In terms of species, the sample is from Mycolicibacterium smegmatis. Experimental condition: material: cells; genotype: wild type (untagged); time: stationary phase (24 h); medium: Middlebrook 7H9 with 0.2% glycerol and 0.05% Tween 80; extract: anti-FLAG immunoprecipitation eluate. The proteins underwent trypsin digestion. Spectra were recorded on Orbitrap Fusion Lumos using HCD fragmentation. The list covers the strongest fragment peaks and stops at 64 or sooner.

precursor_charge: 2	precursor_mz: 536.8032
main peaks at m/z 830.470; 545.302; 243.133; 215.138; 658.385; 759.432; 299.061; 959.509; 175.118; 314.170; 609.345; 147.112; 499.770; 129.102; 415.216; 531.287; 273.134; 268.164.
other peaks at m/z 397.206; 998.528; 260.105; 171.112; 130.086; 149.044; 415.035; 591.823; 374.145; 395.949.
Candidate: IEATLGALER (99%)
PTMs: none; Formula: C46H81N13O16; Calculated mass: 1071.5924 Da; Error: -0.5 ppm; Bond coverage: 6 of 9; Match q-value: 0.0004; From protein: histidine kinase (MSMEG_5663, A0R408); Position in protein: 280-289; Taxon: Mycolicibacterium smegmatis; Residues whose order the peaks leave open: G6-E9
Assigned peaks:
171.11 → internal-LG
175.12 → y1
215.14 → a2
243.13 → b2
314.17 → b3
397.21 → b4-H2O
415.22 → b4
545.30 → y5
658.39 → y6
759.43 → y7
830.47 → y8
959.51 → y9